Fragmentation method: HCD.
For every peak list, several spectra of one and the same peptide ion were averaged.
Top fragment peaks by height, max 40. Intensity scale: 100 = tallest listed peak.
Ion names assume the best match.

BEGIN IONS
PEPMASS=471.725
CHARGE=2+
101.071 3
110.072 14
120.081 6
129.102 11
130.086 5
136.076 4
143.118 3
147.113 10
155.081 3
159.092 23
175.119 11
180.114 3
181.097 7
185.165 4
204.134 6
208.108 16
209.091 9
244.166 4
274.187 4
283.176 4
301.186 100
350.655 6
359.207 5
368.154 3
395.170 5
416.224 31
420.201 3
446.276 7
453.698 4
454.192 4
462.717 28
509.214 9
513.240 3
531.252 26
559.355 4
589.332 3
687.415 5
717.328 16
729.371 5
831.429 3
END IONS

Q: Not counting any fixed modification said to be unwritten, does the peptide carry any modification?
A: The answer is yes: deamidation on N4.

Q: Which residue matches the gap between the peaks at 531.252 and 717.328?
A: The two peaks differ by 186.076; this matches tryptophan (W), residue mass 186.079.

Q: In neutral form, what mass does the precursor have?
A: 941.435 Da; that is (m/z − 1.00728) times 2.

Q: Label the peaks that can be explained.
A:
101.071 → a1+
155.081 → int GP
159.092 → W immonium
175.119 → y1+
208.108 → b2-H2O+
209.091 → b2-NH3+
350.655 → y6-NH3++
359.207 → y3+
395.170 → b3-NH3+
416.224 → y4+
462.717 → p-H2O++
509.214 → b4-H2O+
513.240 → y5-H2O+
531.252 → y5+
717.328 → y6+

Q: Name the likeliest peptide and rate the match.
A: QPWN(+0.98)GPSR (0.99)

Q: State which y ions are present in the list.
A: y1, y3, y4, y5 and y6.